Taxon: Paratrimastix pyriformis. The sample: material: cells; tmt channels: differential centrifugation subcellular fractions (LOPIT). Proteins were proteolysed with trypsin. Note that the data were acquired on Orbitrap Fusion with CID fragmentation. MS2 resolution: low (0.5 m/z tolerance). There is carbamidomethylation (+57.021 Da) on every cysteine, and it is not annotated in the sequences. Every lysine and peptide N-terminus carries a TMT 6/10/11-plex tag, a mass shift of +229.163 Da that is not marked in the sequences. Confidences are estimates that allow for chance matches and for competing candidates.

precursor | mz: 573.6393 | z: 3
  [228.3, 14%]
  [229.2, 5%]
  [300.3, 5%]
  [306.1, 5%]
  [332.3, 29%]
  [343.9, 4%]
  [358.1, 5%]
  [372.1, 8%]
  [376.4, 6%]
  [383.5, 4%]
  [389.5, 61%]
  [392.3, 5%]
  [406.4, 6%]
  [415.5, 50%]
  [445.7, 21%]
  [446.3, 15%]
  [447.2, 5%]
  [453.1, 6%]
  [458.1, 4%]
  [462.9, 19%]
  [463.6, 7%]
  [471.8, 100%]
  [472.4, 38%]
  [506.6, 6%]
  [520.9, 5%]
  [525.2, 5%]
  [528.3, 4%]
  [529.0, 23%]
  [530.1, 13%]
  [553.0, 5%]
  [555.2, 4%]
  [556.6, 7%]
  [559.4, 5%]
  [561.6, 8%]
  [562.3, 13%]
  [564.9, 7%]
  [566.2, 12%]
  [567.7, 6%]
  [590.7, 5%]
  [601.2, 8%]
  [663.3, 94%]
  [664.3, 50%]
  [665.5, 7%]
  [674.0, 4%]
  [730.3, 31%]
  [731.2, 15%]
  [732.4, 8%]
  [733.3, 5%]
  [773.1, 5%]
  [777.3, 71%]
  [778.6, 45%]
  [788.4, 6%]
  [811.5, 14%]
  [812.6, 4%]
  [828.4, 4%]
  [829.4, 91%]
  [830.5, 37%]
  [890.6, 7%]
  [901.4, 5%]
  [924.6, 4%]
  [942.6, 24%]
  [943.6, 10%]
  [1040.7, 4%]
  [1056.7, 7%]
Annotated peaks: 306.1 -> y2 | 453.1 -> y3 | 566.2 -> y4 | 663.3 -> y5 | 332.3 -> y5^2 | 777.3 -> y6 | 389.5 -> y6^2 | 445.7 -> y7^2 | 730.3 -> b4 | 829.4 -> b5 | 942.6 -> b6 | 471.8 -> b6^2 | 1056.7 -> b7 | 529.0 -> b7^2 | 811.5 -> b5-H2O | 462.9 -> b6-H2O^2 | 664.3 -> y5 13C | 731.2 -> b4 13C | 812.6 -> b5-H2O 13C | 830.5 -> b5 13C | 943.6 -> b6 13C
Ranked matches:
#1 ELEEVINPIM(ox)MR (confidence 0.90)
#2 ELEEVINPIMM(ox)R (confidence 0.10)
PTMs: oxidation on M10
Molecular formula: C71[13C]4H128N17[15N]O23S2
Matched intensity: 65%
Bond coverage: 7 of 11
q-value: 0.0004
Protein: Heat shock cognate 70 kDa protein (PAPYR_3570, A0ABQ8ULX2)
Order not fixed by the main ion series: E1-E4, M11-R12